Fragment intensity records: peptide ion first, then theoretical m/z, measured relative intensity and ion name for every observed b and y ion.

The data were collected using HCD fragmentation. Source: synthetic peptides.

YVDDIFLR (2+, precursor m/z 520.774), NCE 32
877.48 1999 y7
778.41 9999 y6
663.38 1800 y5
548.36 2300 y4
493.19 200 b4
435.27 1000 y3
378.17 200 b3
288.20 200 y2
263.14 800 b2
175.12 700 y1

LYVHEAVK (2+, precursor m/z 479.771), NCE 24
845.45 2500 y7
812.43 2099 b7
713.36 1100 b6
682.39 9999 y6
642.32 500 b5
583.32 4199 y5
513.28 400 b4
446.26 1100 y4
423.23 2900 y7^2+
376.22 500 b3
341.70 2500 y6^2+
317.22 500 y3
292.16 200 y5^2+
277.15 4899 b2
246.18 300 y2
147.11 1700 y1

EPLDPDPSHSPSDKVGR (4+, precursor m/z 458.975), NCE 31
845.45 1800 y8
758.42 2900 y7
689.84 1500 y13^2+
661.36 700 y6
641.31 1899 y12^2+
583.80 9999 y11^2+
574.33 700 y5
535.27 1300 y10^2+
498.57 200 y14^3+
491.76 1999 y9^2+
460.23 4899 y13^3+
459.30 700 y4
455.21 200 b4
427.88 700 y12^3+
423.23 900 y8^2+
389.54 2700 y11^3+
379.71 1700 y7^2+
357.18 200 y10^3+
331.21 1200 y3
328.17 200 y9^3+
232.14 800 y2
230.16 100 y4^2+
227.10 200 b2
175.12 800 y1

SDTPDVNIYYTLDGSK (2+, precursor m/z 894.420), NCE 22
1484.73 1700 y13
1387.67 300 y12
1272.65 500 y11
1173.58 2500 y10
1168.52 200 b10
1059.54 800 y9
1005.45 300 b9
946.45 2400 y8
842.39 800 b8
793.39 2700 y14^2+
783.39 900 y7
742.87 9999 y13^2+
729.30 300 b7
620.33 700 y6
615.26 700 b6
519.28 200 y5
516.19 200 b5
406.19 300 y4
304.11 800 b3
291.17 300 y3
203.07 300 b2

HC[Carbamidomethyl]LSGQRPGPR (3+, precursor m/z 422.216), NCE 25
564.29 9999 y10^2+
497.24 200 b9^2+
484.28 3899 y9^2+
427.73 800 y8^2+
426.25 1000 y4
420.20 600 b7^2+
384.22 200 y7^2+
298.10 1200 b2
213.63 200 y4^2+
175.12 200 y1

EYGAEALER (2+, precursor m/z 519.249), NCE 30
908.45 300 y8
745.38 9999 y7
688.36 1700 y6
617.33 7299 y5
488.28 7001 y4
454.73 500 y8^2+
421.17 200 b4
417.25 3000 y3
373.20 100 y7^2+
350.13 400 b3
344.68 100 y6^2+
309.17 100 y5^2+
304.16 1700 y2
293.11 800 b2
175.12 1700 y1

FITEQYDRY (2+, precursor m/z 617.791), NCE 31
1087.51 500 y8
974.42 9999 y7
873.37 1999 y6
744.33 2900 y5
616.27 1999 y4
491.25 100 b4
487.71 200 y7^2+
453.21 1000 y3
372.67 200 y5^2+
362.21 800 b3
338.18 2400 y2
261.16 3601 b2
182.08 400 y1

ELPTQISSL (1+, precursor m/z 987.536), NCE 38
745.41 1100 y7
682.38 600 b6
569.29 4799 b5
547.31 700 y5
441.23 1500 b4
419.25 800 y4
340.19 1700 b3
306.17 1899 y3
243.13 9999 b2
219.13 4899 y2
132.10 1700 y1

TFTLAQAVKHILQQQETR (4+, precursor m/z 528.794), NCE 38
1280.71 1400 y10
1152.61 6801 y9
1015.55 5097 y8
902.47 9999 y7
882.00 600 y15^2+
825.46 6899 y14^2+
789.94 1100 y13^2+
789.38 5800 y6
725.91 3000 y12^2+
690.39 1999 y11^2+
661.33 5698 y5
640.86 1600 y10^2+
576.81 4399 y9^2+
533.27 6201 y4
405.21 4699 y3
350.17 700 b3
276.17 5200 y2
249.12 5698 b2
175.12 6601 y1

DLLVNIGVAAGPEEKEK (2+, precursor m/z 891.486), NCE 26
1440.77 800 y14
1341.70 4099 y13
1227.66 1999 y12
1114.57 9999 y11
1057.55 1400 y10
966.56 600 b10
958.48 4899 y9
895.52 700 b9
887.45 3000 y8
833.97 900 y16^2+
824.49 800 b8
816.41 3300 y7
777.43 1999 y15^2+
759.39 1000 y6
725.42 700 b7
720.89 2700 y14^2+
671.35 2099 y13^2+
668.40 2900 b6
614.33 400 y12^2+
555.31 2500 b5
533.29 500 y4
441.27 2600 b4
404.25 600 y3
342.20 6201 b3
276.16 400 y2
229.12 2500 b2
147.11 400 y1

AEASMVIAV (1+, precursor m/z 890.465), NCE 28
773.39 1300 b8
702.35 3000 b7
589.27 9999 b6
490.20 5400 b5
401.28 400 y4
359.16 1300 b4
302.21 500 y3
272.12 2400 b3
201.09 1200 b2
189.12 300 y2

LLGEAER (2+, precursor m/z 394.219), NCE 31
674.35 2400 y6
561.26 9999 y5
504.24 400 y4
375.20 1200 y3
304.16 100 y2
227.18 700 b2
175.12 1600 y1

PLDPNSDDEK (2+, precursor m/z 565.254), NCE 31
1032.45 2300 y9
919.36 6601 y8
854.35 1400 b8
804.34 9999 y7
707.28 600 y6
402.67 500 y7^2+
326.17 5297 b3
276.16 1400 y2
211.14 3100 b2
147.11 1700 y1